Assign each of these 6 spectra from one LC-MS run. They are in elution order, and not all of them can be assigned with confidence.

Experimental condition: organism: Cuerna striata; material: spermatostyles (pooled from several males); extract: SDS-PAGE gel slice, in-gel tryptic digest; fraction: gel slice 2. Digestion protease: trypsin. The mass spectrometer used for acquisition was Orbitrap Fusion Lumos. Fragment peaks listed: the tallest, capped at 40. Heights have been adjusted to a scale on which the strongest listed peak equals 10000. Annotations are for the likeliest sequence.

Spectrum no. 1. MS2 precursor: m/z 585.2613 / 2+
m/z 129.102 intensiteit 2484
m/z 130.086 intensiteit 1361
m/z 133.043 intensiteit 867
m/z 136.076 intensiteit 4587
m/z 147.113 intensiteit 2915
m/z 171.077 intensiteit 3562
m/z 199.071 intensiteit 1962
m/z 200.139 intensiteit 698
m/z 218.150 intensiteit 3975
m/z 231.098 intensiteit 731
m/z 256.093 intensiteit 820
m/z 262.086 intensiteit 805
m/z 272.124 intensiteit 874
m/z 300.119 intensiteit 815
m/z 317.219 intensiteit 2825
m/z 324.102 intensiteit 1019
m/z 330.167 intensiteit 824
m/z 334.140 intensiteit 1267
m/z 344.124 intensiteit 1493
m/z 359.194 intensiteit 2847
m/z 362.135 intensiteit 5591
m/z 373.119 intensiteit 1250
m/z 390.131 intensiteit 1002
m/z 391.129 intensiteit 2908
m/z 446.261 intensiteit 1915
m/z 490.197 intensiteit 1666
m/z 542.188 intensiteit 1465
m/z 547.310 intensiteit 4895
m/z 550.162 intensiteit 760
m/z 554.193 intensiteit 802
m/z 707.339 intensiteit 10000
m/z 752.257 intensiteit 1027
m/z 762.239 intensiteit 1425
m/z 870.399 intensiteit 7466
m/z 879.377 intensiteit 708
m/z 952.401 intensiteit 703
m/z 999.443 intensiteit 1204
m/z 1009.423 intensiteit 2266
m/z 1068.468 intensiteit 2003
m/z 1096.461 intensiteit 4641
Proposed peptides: no reliable match

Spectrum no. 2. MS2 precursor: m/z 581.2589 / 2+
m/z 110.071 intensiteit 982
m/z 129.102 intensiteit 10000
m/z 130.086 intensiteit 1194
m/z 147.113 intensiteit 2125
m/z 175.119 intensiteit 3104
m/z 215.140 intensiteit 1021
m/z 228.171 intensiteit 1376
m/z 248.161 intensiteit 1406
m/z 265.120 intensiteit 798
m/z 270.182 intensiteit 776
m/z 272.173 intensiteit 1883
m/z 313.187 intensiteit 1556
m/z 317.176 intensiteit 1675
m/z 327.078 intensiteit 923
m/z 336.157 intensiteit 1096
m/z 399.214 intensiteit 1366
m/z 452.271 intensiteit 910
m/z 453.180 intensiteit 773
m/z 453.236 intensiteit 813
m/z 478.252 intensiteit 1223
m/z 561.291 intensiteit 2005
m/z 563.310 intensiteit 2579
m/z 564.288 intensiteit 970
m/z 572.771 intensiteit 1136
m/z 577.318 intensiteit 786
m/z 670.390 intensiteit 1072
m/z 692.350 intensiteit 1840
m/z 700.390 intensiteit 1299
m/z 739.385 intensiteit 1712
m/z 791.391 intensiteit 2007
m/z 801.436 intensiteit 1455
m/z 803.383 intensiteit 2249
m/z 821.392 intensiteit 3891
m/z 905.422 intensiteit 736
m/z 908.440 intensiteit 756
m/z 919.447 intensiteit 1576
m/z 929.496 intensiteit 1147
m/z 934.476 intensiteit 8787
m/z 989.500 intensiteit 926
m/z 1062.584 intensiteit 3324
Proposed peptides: unidentified
Seems to contain ions of: VKIEDVTETK, charge 2, m/z 581.32; its peaks: 147.113 y1, 228.171 b2, 248.161 y2, 478.252 y4, 577.318 y5, 692.350 y6, 821.392 y7, 934.476 y8

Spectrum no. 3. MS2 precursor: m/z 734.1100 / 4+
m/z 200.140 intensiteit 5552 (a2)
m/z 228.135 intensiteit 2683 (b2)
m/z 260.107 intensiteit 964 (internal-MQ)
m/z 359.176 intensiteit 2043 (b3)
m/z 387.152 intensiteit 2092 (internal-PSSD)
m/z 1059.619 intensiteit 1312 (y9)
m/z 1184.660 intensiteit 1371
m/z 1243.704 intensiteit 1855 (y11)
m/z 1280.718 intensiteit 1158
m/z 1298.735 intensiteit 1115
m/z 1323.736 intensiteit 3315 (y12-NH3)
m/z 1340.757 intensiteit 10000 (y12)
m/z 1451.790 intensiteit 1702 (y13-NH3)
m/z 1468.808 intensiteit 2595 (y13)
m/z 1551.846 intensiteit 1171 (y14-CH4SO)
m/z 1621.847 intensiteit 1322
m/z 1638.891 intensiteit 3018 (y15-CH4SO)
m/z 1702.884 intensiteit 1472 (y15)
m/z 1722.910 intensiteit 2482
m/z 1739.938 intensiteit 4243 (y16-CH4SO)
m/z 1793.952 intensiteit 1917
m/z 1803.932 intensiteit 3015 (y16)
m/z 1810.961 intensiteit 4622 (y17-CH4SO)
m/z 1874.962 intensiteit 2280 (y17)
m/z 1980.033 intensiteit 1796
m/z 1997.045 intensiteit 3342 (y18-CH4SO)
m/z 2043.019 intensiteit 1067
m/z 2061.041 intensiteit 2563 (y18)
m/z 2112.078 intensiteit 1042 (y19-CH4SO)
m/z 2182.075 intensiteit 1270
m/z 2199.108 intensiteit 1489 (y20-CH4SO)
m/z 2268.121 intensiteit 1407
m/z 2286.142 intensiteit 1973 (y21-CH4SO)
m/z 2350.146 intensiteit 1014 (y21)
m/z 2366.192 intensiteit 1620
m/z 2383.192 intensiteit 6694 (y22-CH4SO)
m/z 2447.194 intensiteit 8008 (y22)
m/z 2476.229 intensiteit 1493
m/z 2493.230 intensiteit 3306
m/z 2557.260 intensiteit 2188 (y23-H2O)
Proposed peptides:
* NLMQPSSDWATSM(+15.99)QPPSPPRPSRPPR | 0.90

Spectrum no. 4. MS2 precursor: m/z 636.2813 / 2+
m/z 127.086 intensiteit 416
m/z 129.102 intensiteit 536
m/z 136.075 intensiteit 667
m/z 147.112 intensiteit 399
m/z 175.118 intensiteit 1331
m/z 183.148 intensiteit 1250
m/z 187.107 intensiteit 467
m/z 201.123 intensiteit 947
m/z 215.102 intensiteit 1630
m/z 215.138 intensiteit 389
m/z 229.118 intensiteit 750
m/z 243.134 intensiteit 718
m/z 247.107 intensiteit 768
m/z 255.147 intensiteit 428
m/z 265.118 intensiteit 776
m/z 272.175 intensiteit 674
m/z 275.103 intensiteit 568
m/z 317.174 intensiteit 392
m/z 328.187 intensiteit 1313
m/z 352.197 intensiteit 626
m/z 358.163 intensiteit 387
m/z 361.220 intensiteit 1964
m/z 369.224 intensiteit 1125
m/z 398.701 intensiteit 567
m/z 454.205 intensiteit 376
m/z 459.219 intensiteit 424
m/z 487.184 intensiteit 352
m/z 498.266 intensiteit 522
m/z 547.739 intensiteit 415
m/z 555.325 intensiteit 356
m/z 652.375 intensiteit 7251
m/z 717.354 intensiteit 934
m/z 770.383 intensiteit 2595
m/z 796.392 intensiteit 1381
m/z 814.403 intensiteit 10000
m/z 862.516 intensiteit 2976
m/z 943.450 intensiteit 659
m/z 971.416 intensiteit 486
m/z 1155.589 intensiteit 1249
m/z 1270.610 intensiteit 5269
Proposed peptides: unidentified

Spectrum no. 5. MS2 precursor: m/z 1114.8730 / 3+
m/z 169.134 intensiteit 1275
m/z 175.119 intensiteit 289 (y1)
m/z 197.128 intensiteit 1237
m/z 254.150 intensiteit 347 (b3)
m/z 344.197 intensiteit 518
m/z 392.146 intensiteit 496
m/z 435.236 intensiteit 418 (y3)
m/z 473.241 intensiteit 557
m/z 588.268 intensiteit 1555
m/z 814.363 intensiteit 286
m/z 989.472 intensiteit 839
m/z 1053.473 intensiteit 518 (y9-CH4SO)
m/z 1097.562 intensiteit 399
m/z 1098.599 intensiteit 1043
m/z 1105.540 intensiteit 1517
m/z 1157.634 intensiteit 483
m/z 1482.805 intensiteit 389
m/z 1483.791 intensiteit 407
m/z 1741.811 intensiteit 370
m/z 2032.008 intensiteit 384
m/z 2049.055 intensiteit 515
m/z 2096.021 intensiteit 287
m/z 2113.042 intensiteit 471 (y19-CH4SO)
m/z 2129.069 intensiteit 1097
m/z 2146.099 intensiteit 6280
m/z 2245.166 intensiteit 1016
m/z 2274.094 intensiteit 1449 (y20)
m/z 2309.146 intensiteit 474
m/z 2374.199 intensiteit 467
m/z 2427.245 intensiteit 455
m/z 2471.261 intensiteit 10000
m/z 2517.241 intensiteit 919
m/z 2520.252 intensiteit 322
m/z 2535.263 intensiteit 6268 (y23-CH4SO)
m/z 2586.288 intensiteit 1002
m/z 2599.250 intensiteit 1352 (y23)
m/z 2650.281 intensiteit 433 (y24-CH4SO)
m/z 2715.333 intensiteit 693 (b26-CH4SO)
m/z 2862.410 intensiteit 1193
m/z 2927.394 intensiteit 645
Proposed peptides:
* GVPVFEDPEVPPPRPTSPVLDM(+15.99)ASM(+15.99)TEYPR | 0.60

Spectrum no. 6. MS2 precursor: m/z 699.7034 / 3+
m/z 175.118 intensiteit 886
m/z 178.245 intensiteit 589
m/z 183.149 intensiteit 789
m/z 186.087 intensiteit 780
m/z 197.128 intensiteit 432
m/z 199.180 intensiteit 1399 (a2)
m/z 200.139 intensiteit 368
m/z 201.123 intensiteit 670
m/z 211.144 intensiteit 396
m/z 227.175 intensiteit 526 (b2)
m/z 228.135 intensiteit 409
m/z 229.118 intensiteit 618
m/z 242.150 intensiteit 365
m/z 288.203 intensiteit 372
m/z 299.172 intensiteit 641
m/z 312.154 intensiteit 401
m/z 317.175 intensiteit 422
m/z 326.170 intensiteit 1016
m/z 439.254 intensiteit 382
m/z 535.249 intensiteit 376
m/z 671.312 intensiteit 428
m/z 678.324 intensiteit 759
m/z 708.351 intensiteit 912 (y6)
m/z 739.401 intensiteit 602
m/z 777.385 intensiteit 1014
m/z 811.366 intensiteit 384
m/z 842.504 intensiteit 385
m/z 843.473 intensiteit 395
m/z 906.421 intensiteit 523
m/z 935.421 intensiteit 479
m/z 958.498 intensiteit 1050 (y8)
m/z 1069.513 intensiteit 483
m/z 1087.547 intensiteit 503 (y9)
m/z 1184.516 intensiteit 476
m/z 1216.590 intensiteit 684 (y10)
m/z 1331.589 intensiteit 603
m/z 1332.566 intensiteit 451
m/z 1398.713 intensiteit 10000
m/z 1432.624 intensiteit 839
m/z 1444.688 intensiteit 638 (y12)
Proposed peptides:
* LLGQIQDIEEHISEMTLK | 0.90